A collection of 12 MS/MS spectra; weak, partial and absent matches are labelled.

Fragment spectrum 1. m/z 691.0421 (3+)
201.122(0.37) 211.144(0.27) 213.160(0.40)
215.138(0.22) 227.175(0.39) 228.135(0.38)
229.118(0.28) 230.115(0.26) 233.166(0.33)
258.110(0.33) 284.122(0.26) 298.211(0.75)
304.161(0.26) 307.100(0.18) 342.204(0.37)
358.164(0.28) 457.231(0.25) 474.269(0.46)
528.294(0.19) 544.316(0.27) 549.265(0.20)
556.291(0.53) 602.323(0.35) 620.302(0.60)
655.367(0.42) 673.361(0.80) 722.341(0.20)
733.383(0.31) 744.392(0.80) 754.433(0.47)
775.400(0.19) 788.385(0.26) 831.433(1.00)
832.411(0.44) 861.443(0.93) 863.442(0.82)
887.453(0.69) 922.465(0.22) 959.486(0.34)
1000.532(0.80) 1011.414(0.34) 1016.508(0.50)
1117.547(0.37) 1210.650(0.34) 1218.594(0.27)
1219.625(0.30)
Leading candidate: KAGEYAIQPILDLDIQQR
Assignment confidence: high, 90%
Modified residues: none
Elemental formula: C92H151N25O29
Share of listed intensity explained: 20%
Bond coverage: 7 of 17
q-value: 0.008
Fragment assignments:
544.316,y4+
549.265,b5+
620.302,b6+
733.383,b7+
861.443,b8+
887.453,y7+
1000.532,y8+

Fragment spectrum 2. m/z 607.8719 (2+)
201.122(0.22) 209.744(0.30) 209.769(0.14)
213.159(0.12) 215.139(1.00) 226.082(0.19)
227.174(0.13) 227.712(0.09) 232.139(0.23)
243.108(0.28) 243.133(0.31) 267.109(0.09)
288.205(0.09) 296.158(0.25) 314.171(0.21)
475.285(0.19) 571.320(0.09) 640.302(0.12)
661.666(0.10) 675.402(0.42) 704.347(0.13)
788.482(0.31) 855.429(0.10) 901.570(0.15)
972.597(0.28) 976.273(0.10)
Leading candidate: EIALLSLSQIK
Assignment confidence: very high, 99%
Modified residues: none
Elemental formula: C55H99N13O17
Share of listed intensity explained: 61%
Bond coverage: 5 of 10
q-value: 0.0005
Fragment assignments:
201.122,internal LS
215.139,a2+
227.174,internal LL
243.133,b2+
296.158,b3-H2O+
314.171,b3+
475.285,y4+
675.402,y6+
788.482,y7+
901.570,y8+
972.597,y9+

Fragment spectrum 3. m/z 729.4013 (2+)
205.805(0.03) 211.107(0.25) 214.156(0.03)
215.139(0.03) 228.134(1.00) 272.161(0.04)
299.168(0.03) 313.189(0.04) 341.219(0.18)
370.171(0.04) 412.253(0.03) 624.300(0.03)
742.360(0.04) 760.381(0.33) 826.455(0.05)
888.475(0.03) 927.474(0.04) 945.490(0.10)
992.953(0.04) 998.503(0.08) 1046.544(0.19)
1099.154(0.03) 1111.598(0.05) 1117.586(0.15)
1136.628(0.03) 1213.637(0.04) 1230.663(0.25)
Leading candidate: VQLATGKPGTNTGLT
Assignment confidence: high, 90%
Modified residues: none
Elemental formula: C62H108N18O22
Share of listed intensity explained: 85%
Bond coverage: 6 of 14
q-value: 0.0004
Fragment assignments:
211.107,b2-NH3+
215.139,y2-H2O+
228.134,b2+
272.161,y3-H2O+
313.189,internal QLA
341.219,b3+
370.171,internal PGTN
412.253,b4+
760.381,y8+
888.475,y9+
945.490,y10+
1046.544,y11+
1117.586,y12+
1213.637,y13-NH3+
1230.663,y13+

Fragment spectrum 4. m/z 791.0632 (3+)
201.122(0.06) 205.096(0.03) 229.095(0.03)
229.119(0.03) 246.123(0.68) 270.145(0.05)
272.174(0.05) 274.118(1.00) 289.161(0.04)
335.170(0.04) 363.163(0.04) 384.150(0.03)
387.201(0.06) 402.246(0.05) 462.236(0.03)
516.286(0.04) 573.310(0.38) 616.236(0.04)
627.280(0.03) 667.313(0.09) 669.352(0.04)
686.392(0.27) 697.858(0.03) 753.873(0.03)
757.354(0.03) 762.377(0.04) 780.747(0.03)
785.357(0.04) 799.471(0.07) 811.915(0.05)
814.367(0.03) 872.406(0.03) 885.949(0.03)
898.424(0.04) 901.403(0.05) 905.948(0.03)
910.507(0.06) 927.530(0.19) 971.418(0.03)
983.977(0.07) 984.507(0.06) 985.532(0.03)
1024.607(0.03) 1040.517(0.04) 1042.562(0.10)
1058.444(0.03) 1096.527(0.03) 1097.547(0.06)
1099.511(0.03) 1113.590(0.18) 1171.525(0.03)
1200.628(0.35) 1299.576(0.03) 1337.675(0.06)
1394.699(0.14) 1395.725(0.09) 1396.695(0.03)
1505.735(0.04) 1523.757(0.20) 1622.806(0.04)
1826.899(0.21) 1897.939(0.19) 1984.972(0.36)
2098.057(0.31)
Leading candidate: SWLSAGFVEGHSADQIIGNLNR
Assignment confidence: very high, 99%
Modified residues: none
Elemental formula: C104H159N31O33
Share of listed intensity explained: 83%
Bond coverage: 18 of 21
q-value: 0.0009
Fragment assignments:
201.122,internal LS
205.096,internal GF
229.119,internal VE
246.123,a2+
274.118,b2+
289.161,y2+
363.163,internal SAGF
387.201,b3+
402.246,y3+
516.286,y4+
573.310,y5+
669.352,y12++
686.392,y6+
697.858,y13++
753.873,y14-NH3++
762.377,y14++
799.471,y7+
811.915,y15++
910.507,y8-NH3+
927.530,y8+
983.977,y19-H2O++
1040.517,y20-H2O++
1042.562,y9+
1113.590,y10+
1171.525,b11+
1200.628,y11+
1337.675,y12+
1394.699,y13+
1505.735,y14-H2O+
1523.757,y14+
1622.806,y15+
1826.899,y17+
1897.939,y18+
1984.972,y19+
2098.057,y20+

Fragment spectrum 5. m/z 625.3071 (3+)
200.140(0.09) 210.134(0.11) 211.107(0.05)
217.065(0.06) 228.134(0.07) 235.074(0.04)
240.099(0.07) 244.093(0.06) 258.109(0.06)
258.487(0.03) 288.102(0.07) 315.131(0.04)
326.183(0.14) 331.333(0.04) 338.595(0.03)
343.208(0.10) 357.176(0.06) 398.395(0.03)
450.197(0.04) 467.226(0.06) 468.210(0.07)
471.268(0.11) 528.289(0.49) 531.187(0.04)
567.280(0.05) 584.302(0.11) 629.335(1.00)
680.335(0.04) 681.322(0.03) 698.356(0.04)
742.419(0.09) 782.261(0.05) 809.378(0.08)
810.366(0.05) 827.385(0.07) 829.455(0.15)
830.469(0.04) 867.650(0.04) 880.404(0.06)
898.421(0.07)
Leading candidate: QVEQVNEAM(ox)SITGGAPAR
Assignment confidence: very high, 99%
Modified residues: oxidation on M9
Elemental formula: C76H128N24O29S
Share of listed intensity explained: 86%
Bond coverage: 11 of 17
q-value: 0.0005
Fragment assignments:
200.140,a2+
211.107,b2-NH3+
217.065,internal M(ox)S-H2O
228.134,b2+
235.074,internal M(ox)S
240.099,internal EQ-H2O
244.093,internal NE
258.109,internal EQ
315.131,internal NEA
326.183,y3-NH3+
343.208,y3+
357.176,b3+
467.226,b4-H2O+
468.210,b4-NH3+
471.268,y5+
528.289,y6+
567.280,b5-NH3+
584.302,b5+
629.335,y7+
680.335,b6-H2O+
681.322,b6-NH3+
742.419,y8+
809.378,b7-H2O+
810.366,b7-NH3+
827.385,b7+
829.455,y9+
880.404,b8-H2O+
898.421,b8+

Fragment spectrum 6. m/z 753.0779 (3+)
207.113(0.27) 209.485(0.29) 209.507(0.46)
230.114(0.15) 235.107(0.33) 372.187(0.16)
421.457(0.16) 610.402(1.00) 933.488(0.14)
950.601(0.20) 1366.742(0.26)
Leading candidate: YATQAGVSISVDDLQVPPIKR
Assignment confidence: low, 60%
Runners-up: something unlisted, low, 40%
Fragment assignments:
207.113,a2+
230.114,internal TQ
235.107,b2+
372.187,internal ATQA
610.402,y5+
950.601,y8+
1366.742,y12+

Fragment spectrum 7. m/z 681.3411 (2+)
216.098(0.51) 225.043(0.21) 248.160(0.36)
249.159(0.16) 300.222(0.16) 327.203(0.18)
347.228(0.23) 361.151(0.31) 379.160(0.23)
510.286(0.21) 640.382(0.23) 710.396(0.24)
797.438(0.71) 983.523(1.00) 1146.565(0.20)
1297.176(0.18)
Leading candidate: NTYWSSLYVTK
Assignment confidence: very high, 99%
Modified residues: none
Elemental formula: C64H92N14O19
Share of listed intensity explained: 78%
Bond coverage: 7 of 10
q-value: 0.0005
Fragment assignments:
216.098,b2+
248.160,y2+
347.228,y3+
361.151,b3-H2O+
379.160,b3+
510.286,y4+
710.396,y6+
797.438,y7+
983.523,y8+
1146.565,y9+

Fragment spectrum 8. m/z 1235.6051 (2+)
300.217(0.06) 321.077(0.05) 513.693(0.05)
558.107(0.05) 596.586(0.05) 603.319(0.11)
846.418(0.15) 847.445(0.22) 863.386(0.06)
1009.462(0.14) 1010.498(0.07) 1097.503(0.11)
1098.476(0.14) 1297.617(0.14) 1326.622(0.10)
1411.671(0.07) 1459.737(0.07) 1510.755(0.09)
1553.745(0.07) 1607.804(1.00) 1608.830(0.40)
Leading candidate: TYEQGQGVPALFAVYQDATGQAR
Assignment confidence: high, 90%
Modified residues: none
Elemental formula: C109H164N30O36
Share of listed intensity explained: 47%
Bond coverage: 5 of 22
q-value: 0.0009
Fragment assignments:
603.319,y6+
863.386,b8+
1009.462,y9+
1326.622,y12+
1510.755,y14+
1607.804,y15+

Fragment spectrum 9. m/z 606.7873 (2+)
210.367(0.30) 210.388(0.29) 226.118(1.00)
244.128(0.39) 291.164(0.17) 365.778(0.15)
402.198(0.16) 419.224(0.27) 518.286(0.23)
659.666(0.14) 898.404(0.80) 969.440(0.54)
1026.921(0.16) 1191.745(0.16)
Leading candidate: GSVAGC(cam)YVQSGK
Assignment confidence: high, 90%
Modified residues: carbamidomethylation on C6
Elemental formula: C50H81N15O18S
Share of listed intensity explained: 75%
Bond coverage: 5 of 11
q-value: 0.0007
Fragment assignments:
226.118,b3-H2O+
244.128,b3+
291.164,y3+
402.198,y4-NH3+
419.224,y4+
518.286,y5+
898.404,y8+
969.440,y9+

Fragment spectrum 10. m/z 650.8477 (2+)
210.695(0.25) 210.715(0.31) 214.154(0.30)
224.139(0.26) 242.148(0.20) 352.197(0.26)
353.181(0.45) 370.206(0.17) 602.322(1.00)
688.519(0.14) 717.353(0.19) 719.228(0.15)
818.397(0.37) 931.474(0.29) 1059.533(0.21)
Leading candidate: QLQITDPTGTAR
Assignment confidence: high, 90%
Modified residues: none
Elemental formula: C54H93N17O20
Share of listed intensity explained: 81%
Bond coverage: 5 of 11
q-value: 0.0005
Fragment assignments:
214.154,a2+
224.139,b2-H2O+
242.148,b2+
352.197,b3-H2O+
353.181,b3-NH3+
370.206,b3+
602.322,y6+
717.353,y7+
818.397,y8+
931.474,y9+
1059.533,y10+

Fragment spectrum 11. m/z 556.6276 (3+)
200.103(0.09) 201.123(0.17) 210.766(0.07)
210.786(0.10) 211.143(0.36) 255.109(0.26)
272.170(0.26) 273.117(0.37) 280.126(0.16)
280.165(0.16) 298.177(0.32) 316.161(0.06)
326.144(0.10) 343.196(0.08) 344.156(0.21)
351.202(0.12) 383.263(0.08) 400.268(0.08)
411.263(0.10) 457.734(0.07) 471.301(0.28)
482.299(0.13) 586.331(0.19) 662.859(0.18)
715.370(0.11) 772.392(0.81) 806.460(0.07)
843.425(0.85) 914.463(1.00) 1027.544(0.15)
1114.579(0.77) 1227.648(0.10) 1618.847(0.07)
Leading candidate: GSQAPLSLAAGEDAKPR
Assignment confidence: very high, 99%
Modified residues: none
Elemental formula: C70H118N22O25
Share of listed intensity explained: 88%
Bond coverage: 13 of 16
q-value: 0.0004
Fragment assignments:
200.103,internal QA
201.123,internal LS
211.143,internal PL
255.109,b3-H2O+
272.170,y2+
273.117,b3+
280.165,internal PLS-H2O
298.177,internal PLS
316.161,a4+
326.144,b4-H2O+
343.196,internal SLAA
344.156,b4+
400.268,y3+
457.734,y9++
471.301,y4+
586.331,y5+
662.859,y13++
715.370,y6+
772.392,y7+
843.425,y8+
914.463,y9+
1027.544,y10+
1114.579,y11+
1227.648,y12+

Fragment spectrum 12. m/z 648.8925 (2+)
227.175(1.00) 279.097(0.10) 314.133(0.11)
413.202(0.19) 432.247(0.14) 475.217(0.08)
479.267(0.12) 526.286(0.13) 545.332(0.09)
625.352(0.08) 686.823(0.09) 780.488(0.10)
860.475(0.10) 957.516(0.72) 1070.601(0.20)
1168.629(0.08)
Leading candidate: ILLPTDVIVADK
Assignment confidence: high, 90%
Modified residues: none
Elemental formula: C60H105N13O18
Share of listed intensity explained: 87%
Bond coverage: 5 of 11
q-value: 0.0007
Fragment assignments:
227.175,b2+
314.133,internal PTD
413.202,internal PTDV
432.247,y4+
479.267,y9++
526.286,internal PTDVI
545.332,y5+
625.352,internal PTDVIV
860.475,y8+
957.516,y9+
1070.601,y10+

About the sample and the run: Species listed for the study: Synechococcus sp. and Picosynechococcus sp. PCC 7002. The sample was digested using trypsin. MS instrument: Q Exactive HF-X. Fragment m/z values are singly charged equivalents where a charge could be assigned, and as recorded otherwise.